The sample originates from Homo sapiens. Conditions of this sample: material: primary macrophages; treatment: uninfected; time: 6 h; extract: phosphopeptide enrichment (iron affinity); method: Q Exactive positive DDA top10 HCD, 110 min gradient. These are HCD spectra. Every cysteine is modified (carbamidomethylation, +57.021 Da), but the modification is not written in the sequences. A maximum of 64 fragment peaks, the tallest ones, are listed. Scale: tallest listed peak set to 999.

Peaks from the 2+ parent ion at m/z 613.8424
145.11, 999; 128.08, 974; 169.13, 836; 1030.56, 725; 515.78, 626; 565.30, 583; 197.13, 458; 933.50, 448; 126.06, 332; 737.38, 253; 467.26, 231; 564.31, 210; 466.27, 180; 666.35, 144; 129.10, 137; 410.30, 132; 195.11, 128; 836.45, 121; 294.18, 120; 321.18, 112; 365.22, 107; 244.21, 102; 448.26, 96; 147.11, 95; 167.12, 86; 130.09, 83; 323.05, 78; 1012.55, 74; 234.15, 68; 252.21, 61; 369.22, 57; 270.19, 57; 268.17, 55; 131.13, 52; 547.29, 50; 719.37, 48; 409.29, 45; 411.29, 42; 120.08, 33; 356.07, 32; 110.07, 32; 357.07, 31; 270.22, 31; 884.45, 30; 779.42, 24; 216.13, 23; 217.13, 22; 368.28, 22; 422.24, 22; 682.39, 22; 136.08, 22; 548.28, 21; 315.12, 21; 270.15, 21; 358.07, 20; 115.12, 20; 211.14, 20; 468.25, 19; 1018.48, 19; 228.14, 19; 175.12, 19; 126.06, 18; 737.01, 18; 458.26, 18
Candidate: VPPPVATPFSSK (prob. 99%)
Theoretical neutral mass: 1225.6707 Da; Backbone bonds with an ion: 10 of 11; Protein's organism: Homo sapiens
Assignments: 120.08 -> imm. F, 129.10 -> y1-H2O, 130.09 -> y1-NH3, 147.11 -> y1, 167.12 -> int(PP-CO), 169.13 -> a2, 195.11 -> int(PP), 197.13 -> b2, 216.13 -> y2-H2O, 234.15 -> y2, 268.17 -> int(PVA), 270.15 -> int(ATP), 294.18 -> b3, 321.18 -> y3, 365.22 -> int(PPVA), 369.22 -> int(PVAT), 458.26 -> y9-H2O^2, 466.27 -> int(PPVAT), 467.26 -> y9^2, 515.78 -> y10^2, 547.29 -> y5-H2O, 564.31 -> y11^2, 565.30 -> y5, 666.35 -> y6, 719.37 -> y7-H2O, 737.38 -> y7, 836.45 -> y8, 933.50 -> y9, 1012.55 -> y10-H2O, 1030.56 -> y10